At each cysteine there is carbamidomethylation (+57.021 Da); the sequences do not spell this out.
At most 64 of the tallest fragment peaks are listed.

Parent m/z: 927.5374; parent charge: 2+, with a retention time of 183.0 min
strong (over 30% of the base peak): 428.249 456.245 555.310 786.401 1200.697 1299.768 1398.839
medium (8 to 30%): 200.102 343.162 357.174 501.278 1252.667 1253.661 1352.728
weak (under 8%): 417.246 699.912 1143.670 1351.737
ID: LADGVVVGSALVDKIAQAK
Posterior probability: 90%
Theoretical neutral mass: 1853.0622 Da | Share of listed intensity explained: 72% | Bonds covered: 6 of 18 | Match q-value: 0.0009 | Protein match: Tryptophan synthase alpha chain (trpA, Q88RP7) | Protein positions: 226-244 | Taxon: Pseudomonas putida
Fragment annotation:
y4: 417.246
y11: 1143.670
y12: 1200.697
y13: 1299.768
y14: 1398.839
y14 2+: 699.912
b4: 357.174
b5: 456.245
b6: 555.310
a5: 428.249
int AQ: 200.102
int ADGV: 343.162

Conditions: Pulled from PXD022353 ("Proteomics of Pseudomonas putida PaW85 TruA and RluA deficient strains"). The sample was sourced from Pseudomonas putida KT2440. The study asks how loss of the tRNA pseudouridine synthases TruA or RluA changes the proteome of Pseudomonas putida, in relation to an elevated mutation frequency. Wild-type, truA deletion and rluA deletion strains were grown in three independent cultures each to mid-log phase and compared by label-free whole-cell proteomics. Sample conditions: strain: PaW85 (KT2440 isogenic); material: whole cells; genotype: wild type; medium: M9 glucose + casamino acids; time: mid-log phase. Proteolysis: trypsin. Acquired on LTQ Orbitrap XL.